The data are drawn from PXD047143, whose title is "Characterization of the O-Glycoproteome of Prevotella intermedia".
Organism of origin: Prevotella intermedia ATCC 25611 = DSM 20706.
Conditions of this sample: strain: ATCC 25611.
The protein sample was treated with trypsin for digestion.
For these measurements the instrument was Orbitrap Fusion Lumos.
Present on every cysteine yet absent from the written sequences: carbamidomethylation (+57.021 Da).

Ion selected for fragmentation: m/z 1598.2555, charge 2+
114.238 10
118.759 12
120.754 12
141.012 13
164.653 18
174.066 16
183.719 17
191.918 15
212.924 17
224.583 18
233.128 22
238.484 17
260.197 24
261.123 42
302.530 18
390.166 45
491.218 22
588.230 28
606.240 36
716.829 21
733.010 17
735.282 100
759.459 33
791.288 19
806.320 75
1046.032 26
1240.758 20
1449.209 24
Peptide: (+26)-YAETDEAMPAPYGNNELTETNVISIADLK (prob. 40%)
Observed mass: 3194.496 Da
Peaks accounted for: 233.128: a2 | 260.197: y2 | 261.123: b2 | 390.166: b3 | 491.218: b4 | 588.230: b5-H2O | 606.240: b5 | 735.282: b6 | 759.459: y7 | 806.320: b7 | 1046.032: y19++